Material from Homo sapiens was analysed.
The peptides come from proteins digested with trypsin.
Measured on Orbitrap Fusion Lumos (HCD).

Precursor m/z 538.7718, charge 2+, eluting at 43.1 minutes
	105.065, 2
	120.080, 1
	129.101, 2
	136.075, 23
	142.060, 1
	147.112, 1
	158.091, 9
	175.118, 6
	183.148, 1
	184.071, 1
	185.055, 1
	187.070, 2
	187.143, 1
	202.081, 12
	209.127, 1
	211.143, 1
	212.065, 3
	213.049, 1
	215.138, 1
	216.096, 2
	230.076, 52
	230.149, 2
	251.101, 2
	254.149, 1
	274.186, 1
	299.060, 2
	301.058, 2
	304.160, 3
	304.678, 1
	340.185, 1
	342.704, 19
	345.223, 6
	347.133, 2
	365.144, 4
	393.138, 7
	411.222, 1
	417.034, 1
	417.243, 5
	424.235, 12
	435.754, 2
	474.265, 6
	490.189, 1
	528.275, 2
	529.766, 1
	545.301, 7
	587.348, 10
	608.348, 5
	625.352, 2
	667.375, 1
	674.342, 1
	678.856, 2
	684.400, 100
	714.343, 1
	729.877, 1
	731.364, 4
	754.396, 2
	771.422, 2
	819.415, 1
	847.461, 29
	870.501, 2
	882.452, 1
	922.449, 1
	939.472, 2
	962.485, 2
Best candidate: [+57.0215]-GDYPLEAVR, probability 85%
Modifications: carbamidomethylation on the N-terminus; Chemical formula: C47H73N13O16; Monoisotopic mass: 1075.5298 Da; Intensity explained: 80%; Protein: Pyruvate kinase PKM (PKM, P14618); Protein's organism: Homo sapiens; Neutral mass: 1075.529 Da; Residues whose order the peaks leave open: none
Annotation: imm Y at 136.075 | y1-NH3 at 158.091 | y1 at 175.118 | internal PL-CO at 183.148 | a2 at 202.081 | internal PL at 211.143 | b2-H2O at 212.065 | b2 at 230.076 | y2 at 274.186 | internal PLE at 340.185 | y6^2+ at 342.704 | y3 at 345.223 | a3 at 365.144 | b3 at 393.138 | internal PLEA at 411.222 | y7^2+ at 424.235 | y4 at 474.265 | b4 at 490.189 | parent-H2O^2+ at 529.766 | y5 at 587.348 | y6-NH3 at 667.375 | y6 at 684.400 | y7 at 847.461 | y8 at 962.485